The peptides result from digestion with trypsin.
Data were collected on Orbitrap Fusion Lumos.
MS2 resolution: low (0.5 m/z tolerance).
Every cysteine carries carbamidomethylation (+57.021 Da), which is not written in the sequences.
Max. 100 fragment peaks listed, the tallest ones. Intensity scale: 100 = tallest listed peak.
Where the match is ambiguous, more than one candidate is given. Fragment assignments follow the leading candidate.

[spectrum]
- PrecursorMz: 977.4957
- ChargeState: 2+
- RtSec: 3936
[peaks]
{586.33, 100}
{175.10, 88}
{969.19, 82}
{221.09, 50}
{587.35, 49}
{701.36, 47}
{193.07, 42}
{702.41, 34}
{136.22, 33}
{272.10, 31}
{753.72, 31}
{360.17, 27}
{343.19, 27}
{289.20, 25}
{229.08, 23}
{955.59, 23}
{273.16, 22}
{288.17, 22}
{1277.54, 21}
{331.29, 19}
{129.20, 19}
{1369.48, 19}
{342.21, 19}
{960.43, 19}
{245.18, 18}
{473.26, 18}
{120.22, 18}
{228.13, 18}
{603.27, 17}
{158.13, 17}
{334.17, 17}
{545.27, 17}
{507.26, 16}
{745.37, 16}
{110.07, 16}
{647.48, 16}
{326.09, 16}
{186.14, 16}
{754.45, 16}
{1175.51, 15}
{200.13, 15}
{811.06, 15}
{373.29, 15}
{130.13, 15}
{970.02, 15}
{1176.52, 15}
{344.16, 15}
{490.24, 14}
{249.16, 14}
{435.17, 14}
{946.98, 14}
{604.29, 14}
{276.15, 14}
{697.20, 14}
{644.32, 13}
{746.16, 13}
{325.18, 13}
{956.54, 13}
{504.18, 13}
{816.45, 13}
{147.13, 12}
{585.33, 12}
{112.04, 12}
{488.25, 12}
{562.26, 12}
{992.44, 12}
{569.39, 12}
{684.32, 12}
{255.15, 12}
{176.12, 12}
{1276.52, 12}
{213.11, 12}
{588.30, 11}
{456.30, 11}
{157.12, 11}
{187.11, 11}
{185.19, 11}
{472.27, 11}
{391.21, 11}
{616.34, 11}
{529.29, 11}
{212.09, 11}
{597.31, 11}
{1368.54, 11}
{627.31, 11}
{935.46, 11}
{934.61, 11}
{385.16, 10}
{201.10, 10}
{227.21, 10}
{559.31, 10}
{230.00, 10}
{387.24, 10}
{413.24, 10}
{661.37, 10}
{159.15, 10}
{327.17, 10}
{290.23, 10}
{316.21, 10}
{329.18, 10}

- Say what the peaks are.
  y1 +R 175.10
y2 +N 289.20
y3 +A 360.17
y4 +L 473.26
y5 +L 586.33
y6 +D 701.36
y7 +D 816.45
y11(2+) 647.48
y13(2+) +NV 753.72
y14(2+) +N 811.06
b2 +GY 221.09
b3 +L 334.17
b5 +NN 562.26
b6 +V 661.37
b12 1368.54
y1-H2O 157.12
y2-NH3 272.10
y3-H2O 342.21
y3-NH3 343.19
y6-NH3 684.32
y10-NH3 1175.51
b3-H2O 316.21
b5-NH3 545.27
b6-NH3 644.32
b7-NH3 745.37
a2 193.07
Y immonium 136.22
y5 isotope 587.35

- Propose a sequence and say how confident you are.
  GYLNNVTGYRDDLLANR
Probability: 99%

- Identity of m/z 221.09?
  The identity of the m/z 221.09 peak is b2: the first 2 residues (GY), charge 1+.